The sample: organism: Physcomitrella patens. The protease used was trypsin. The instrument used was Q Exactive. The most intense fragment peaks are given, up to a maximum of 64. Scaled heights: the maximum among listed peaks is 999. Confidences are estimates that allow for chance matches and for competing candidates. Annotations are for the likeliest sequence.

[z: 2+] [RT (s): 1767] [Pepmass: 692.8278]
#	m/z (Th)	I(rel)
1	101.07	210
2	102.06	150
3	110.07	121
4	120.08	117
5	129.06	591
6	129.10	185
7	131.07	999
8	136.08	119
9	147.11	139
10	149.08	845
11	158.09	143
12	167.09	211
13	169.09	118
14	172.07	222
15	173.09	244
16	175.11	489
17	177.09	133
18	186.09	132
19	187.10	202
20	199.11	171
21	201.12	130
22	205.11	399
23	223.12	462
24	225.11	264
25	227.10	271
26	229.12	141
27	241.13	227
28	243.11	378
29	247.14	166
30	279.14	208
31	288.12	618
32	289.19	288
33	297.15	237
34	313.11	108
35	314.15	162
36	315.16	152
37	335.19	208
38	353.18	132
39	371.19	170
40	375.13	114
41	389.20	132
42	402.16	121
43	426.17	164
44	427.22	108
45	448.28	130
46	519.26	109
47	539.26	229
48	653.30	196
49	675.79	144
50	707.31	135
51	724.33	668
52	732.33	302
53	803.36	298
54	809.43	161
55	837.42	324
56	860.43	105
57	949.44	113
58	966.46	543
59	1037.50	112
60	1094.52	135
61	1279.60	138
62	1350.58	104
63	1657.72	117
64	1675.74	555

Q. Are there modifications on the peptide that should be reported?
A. None to report.

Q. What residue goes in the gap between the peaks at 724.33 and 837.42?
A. The spacing comes out at 113.09. That corresponds to leucine or isoleucine (L/I), residue mass 113.08.

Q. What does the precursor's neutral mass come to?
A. Take the m/z, subtract 1.00728, multiply what remains by 2, and you get 1383.641 Da.

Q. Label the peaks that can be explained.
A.
102.06  imm. E
110.07  imm. H
177.09  y2
243.11  internal AGN
314.15  internal AGNA
371.19  internal LEAG
402.16  y5-NH3
426.17  b4
539.26  b5
653.30  b6
707.31  b7-NH3
724.33  b7
809.43  a8
837.42  b8
949.44  b9-NH3
966.46  b9
1037.50  b10
1094.52  b11
1279.60  b13

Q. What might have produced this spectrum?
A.
1. NSSHLNALEAGNAS - very strong, 99%

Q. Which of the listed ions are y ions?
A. y2.

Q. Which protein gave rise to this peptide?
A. Large ribosomal subunit protein bL28m (A0A7I4D9C0, Physcomitrium patens), residues 147 to 160 (shared; other genes: 1).

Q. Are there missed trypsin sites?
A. It has none.

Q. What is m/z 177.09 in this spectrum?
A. The peak at m/z 177.09 comes from y2, that is, the last 2 residues (AS), charge 1+.